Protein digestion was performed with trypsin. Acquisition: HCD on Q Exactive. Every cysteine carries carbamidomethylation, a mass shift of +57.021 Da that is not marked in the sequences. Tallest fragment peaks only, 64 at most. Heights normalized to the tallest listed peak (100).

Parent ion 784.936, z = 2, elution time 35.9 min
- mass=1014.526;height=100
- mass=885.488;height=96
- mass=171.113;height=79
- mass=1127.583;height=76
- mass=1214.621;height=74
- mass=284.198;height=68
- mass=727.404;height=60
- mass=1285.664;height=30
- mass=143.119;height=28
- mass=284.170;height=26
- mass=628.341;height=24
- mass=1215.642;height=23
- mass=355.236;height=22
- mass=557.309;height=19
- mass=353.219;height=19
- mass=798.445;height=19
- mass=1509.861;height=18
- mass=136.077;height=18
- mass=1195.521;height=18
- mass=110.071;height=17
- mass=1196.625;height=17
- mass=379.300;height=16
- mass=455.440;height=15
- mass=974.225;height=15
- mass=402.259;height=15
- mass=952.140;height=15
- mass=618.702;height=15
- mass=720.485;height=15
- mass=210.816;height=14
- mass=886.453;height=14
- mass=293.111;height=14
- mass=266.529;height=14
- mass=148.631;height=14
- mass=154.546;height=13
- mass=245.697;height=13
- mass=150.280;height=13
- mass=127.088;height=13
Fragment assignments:
y2+ +HK	284.170
y5+ +SSV	557.309
y6+ +A	628.341
y7+ +V	727.404
y8+ +A	798.445
y9+ +S	885.488
y10+ +E	1014.526
y11+ +L	1127.583
y12+ +S	1214.621
y13+ +A	1285.664
b2+ +AV	171.113
b3+ +L	284.198
b4+ +A	355.236
y12-H2O+	1196.625
a2+	143.119
immonium H	110.071
Potential peptides:
#1 AVLASLESAVASSVHK: 0.99
PTMs: none | Bonds covered: 11 of 15 | Observed mass: 1567.857 Da | Stretches of unproven order: A1-V2, S12-V14, H15-K16